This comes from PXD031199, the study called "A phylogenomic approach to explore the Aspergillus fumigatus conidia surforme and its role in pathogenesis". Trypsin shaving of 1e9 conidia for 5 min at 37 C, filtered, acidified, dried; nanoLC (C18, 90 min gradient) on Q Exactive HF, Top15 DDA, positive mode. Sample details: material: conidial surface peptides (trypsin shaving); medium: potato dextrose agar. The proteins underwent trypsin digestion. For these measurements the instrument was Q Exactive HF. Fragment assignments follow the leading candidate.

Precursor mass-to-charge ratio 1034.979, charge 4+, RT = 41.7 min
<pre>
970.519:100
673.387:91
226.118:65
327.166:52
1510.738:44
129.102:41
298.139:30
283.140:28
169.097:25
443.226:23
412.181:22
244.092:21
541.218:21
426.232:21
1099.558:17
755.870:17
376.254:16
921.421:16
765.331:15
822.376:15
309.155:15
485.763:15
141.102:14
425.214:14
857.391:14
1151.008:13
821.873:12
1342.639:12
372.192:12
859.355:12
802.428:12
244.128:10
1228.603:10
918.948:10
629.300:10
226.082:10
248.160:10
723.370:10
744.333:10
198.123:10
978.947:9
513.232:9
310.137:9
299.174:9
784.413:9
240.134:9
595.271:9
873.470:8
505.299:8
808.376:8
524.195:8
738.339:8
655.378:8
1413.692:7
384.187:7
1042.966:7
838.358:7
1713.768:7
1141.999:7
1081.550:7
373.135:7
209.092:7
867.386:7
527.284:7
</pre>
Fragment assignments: 248.160 y2; 376.254 y3; 505.299 y4; 673.387 y6; 802.428 y7; 873.470 y8; 970.519 y9; 485.763 y9(2+); 1099.558 y10; 1228.603 y11; 1342.639 y12; 1413.692 y13; 1510.738 y14; 755.870 y14(2+); 918.948 y17(2+); 244.092 b3; 372.192 b4; 443.226 b5; 629.300 b6; 744.333 b7; 859.355 b8; 765.331 b14(2+); 821.873 b15(2+); 1713.768 b16; 857.391 b16(2+); 921.421 b17(2+); 1042.966 b19(2+); 1151.008 b21(2+); 129.102 y1-H2O; 655.378 y6-H2O; 784.413 y7-H2O; 1081.550 y10-H2O; 226.082 b3-H2O; 425.214 b5-H2O; 1141.999 b21-H2O(2+); 141.102 int. PA-CO; 169.097 int. PA; 198.123 int. PQ-CO; 226.118 int. PQ; 244.128 int. DK; 283.140 int. PAN; 298.139 int. EPA; 309.155 int. PQT-H2O; 327.166 int. PQT; 373.135 int. NEE; 384.187 int. TPAN; 412.181 int. PANE; 426.232 int. PAEK; 527.284 int. PAEKT; 595.271 int. PAEPAE; 822.376 b15(2+) M+1
Top hit: AGDKAWDDERAAENLAQNESEPQTPANEEPAEPAEKTK - secure
Modifications: none | Bond coverage: 24 of 37